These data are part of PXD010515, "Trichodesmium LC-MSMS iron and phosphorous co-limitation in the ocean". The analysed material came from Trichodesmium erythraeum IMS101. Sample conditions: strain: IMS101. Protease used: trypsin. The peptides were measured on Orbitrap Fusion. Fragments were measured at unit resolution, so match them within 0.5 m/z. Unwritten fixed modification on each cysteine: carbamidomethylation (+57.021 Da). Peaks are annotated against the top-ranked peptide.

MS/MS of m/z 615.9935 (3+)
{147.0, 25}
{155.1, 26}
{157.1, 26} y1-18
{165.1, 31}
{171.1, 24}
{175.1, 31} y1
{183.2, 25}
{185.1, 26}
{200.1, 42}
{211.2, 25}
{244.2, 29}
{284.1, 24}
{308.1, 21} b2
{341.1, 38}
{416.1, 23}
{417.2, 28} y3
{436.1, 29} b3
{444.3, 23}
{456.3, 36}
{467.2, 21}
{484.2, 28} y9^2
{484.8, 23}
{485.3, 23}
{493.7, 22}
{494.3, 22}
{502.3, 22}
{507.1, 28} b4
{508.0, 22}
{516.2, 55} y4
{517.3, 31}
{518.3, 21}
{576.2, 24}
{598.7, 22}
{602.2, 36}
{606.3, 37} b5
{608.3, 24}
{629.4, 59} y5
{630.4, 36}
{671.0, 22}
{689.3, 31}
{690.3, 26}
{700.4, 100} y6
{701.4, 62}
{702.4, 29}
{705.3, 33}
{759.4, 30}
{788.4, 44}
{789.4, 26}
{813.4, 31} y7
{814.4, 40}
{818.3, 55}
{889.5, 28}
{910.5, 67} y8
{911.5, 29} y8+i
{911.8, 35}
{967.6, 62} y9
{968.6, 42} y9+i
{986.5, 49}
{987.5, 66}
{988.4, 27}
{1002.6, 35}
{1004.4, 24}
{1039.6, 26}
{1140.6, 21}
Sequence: M[+15.9949]CQAVTTAGPIAIVNKR
Estimated confidence: 99%
Molecular formula: C77H136N24O24S2 | Monoisotopic mass: 1844.9601 Da | Mass error: -0.8 ppm | Bonds covered: 12 of 16 | Protein: Transketolase-like (Tery_0721, Q118C1) | Location: 242-258 | Taxon: Trichodesmium erythraeum | Stretches of unproven order: M1-C2, T6-A8, N15-K16